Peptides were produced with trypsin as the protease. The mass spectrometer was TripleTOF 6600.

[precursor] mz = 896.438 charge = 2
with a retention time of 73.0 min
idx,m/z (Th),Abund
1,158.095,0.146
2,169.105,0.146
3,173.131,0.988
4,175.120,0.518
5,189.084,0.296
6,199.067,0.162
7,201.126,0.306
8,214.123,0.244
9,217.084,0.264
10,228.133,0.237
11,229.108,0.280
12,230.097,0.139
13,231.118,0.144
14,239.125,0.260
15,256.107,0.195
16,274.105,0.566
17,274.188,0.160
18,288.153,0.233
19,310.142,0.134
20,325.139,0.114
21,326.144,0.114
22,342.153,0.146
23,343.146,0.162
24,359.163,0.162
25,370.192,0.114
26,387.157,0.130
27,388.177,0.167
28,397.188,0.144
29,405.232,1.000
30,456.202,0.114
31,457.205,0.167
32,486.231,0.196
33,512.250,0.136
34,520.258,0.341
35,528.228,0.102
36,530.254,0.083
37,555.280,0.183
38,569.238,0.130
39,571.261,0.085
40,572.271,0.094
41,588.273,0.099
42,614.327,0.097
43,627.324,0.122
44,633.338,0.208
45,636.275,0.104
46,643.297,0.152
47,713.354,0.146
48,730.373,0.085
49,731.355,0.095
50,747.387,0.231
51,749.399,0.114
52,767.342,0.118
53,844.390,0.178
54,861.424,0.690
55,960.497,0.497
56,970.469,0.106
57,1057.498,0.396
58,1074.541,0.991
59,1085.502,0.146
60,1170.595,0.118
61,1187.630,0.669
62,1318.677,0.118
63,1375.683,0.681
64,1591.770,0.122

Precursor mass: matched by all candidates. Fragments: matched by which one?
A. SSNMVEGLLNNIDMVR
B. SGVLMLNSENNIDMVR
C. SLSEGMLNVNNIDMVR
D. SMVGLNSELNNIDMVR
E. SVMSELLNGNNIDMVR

Option C: SLSEGMLNVNNIDMVR. Looking at matched b and y ions, we get 7 for A, 7 for B, 15 for C, 7 for D and 7 for E.

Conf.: confident
Identified fragments: 405.232 -> y3, 1074.541 -> y9, 173.131 -> a2, 861.424 -> y7, 1375.683 -> y12, 1187.630 -> y10, 274.105 -> internal SEG, 175.120 -> y1, 960.497 -> y8, 1057.498 -> y9-NH3, 520.258 -> y4, 201.126 -> b2, 217.084 -> internal SE, 288.153 -> b3, 747.387 -> y6, 633.338 -> y5, 844.390 -> y7-NH3, 457.205 -> internal NNID, 274.188 -> y2, 158.095 -> y1-NH3, 231.118 -> internal MV, 1591.770 -> y14, 1318.677 -> y11, 1170.595 -> y10-NH3, 456.202 -> b5-H2O, 730.373 -> y6-NH3